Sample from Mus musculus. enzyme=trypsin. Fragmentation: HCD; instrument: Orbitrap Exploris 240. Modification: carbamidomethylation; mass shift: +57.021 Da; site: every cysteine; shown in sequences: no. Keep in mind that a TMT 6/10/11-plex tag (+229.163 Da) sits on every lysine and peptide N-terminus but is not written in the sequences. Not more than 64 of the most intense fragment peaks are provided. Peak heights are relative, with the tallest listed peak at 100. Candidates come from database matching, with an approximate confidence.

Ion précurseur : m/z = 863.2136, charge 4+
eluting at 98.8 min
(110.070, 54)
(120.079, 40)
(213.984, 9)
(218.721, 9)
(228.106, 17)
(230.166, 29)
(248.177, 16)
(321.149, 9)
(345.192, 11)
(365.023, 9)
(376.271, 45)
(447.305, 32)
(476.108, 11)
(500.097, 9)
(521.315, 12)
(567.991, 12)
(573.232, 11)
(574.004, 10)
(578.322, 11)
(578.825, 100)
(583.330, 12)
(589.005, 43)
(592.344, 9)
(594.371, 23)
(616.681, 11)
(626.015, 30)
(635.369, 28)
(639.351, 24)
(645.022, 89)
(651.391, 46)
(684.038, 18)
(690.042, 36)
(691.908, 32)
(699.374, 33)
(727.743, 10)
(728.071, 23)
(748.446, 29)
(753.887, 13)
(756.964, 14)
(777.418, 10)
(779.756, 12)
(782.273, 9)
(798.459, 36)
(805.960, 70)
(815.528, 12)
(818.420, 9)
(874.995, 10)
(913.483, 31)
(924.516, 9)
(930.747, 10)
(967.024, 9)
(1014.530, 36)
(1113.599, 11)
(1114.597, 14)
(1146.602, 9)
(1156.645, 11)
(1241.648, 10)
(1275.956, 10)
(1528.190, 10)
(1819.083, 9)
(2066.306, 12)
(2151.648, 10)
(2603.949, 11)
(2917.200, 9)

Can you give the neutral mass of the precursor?
The neutral mass is 3448.825 Da, from (m/z − 1.00728) × 4.

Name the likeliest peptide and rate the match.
{"DLKPEN(deam)LLIDHQGYIQVTDFGFAK": "very high, 99%"}

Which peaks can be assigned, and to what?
{"376.271": "y1", "447.305": "y2", "594.371": "y3", "651.391": "y4", "798.459": "y5", "913.483": "y6", "1014.530": "y7", "1113.599": "y8", "1241.648": "y9", "345.192": "b1", "815.528": "b3", "521.315": "b5²⁺", "1156.645": "b6", "578.825": "b6²⁺", "635.369": "b7²⁺", "691.908": "b8²⁺", "748.446": "b9²⁺", "805.960": "b10²⁺", "583.330": "b11³⁺", "626.015": "b12³⁺", "967.024": "b13²⁺", "645.022": "b13³⁺", "699.374": "b14³⁺", "779.756": "b16³⁺", "110.070": "Imm-H", "120.079": "Imm-F", "230.166": "cleaved tag", "1114.597": "y8 13C"}

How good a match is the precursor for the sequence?
-17.3 ppm, based on a calculated m/z of 863.2285.